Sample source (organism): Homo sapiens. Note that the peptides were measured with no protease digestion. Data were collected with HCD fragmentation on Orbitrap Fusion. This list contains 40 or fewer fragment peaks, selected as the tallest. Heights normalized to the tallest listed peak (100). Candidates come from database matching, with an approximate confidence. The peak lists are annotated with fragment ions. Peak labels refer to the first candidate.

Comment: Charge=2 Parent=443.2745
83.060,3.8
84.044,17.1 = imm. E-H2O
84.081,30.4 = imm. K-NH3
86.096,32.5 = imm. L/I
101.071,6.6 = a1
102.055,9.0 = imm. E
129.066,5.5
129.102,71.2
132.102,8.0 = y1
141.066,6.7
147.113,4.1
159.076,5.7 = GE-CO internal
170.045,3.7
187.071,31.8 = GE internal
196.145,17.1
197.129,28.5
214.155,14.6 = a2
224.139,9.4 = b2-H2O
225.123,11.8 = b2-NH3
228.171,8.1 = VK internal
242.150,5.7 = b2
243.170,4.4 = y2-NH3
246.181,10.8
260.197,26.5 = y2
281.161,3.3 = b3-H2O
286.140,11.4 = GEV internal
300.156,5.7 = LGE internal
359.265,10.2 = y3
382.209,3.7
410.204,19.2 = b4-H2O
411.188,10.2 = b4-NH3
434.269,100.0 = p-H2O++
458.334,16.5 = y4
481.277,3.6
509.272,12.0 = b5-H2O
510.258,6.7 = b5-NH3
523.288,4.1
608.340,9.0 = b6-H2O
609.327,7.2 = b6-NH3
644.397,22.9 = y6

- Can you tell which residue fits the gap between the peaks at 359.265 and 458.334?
  Here the gap is 99.069, a match for valine (V) with its residue mass of 99.068.

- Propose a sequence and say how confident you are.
  QLGEVVKL - firm

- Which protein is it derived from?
  TATA-binding protein-associated factor 172 (BTAF1, O14981), residues 28 to 35.

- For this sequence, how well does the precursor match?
  That is an error of +1.5 ppm, since the calculated m/z is 443.2738.

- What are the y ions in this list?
  y1, y2, y3, y4 and y6.